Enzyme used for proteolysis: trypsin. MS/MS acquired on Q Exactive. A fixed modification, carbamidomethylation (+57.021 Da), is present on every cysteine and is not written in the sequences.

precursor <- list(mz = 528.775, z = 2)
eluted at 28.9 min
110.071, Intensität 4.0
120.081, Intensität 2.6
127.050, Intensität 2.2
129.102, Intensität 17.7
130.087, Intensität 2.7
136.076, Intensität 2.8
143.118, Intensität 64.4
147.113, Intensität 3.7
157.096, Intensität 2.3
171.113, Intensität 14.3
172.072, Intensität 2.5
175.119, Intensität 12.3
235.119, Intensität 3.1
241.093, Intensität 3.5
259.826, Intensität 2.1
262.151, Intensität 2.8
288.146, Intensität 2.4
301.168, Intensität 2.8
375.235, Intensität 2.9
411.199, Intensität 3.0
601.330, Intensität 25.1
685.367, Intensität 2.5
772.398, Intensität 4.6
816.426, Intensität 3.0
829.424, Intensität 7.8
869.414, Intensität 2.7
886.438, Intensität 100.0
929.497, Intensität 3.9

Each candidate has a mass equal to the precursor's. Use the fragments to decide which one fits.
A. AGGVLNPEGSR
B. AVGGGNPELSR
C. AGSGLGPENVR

B fits best. How many b and y ions match? 3 for A, 9 for B and 1 for C.

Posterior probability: 99%
Identified fragments:
129.102 → int(VG-CO)
143.118 → a2
157.096 → int(VG)
171.113 → b2
172.072 → int(GN)
175.119 → y1
262.151 → y2
301.168 → y5²⁺
375.235 → y3
601.330 → y5
772.398 → y7
829.424 → y8
869.414 → y9-NH3
886.438 → y9